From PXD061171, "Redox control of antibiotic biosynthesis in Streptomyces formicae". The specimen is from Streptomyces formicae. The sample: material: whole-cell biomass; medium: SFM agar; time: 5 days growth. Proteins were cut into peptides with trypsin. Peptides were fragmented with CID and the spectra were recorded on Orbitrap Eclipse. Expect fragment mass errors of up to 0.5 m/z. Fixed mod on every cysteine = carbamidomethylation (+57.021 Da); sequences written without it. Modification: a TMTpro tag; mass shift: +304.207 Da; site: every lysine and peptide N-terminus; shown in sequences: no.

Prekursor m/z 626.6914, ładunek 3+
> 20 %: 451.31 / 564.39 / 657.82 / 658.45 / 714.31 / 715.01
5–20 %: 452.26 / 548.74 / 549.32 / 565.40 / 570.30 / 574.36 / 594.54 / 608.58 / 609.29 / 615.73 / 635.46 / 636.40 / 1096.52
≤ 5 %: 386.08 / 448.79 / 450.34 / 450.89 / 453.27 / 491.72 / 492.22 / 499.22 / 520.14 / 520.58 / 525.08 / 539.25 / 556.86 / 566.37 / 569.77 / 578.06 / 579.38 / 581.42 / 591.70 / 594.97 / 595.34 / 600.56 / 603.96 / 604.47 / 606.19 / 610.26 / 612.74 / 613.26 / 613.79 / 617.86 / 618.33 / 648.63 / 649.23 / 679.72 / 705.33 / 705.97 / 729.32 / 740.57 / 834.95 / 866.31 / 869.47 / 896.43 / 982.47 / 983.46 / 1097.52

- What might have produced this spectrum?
  SFSGADLGGFAIK
Confidence in the match: 0.99

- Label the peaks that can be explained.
  451.31 is y1, 452.26 is y1 isotope, 539.25 is b2, 548.74 is b9²⁺, 564.39 is y2, 565.40 is y2 isotope, 635.46 is y3, 636.40 is y3 isotope, 657.82 is b11²⁺, 714.31 is b12²⁺, 869.47 is b6, 982.47 is b7, 983.46 is b7 isotope, 1096.52 is b9, 1097.52 is b9 isotope

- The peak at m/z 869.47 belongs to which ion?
  m/z 869.47, ion b6, the first 6 residues (SFSGAD), charge 1+.

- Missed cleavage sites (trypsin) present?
  No.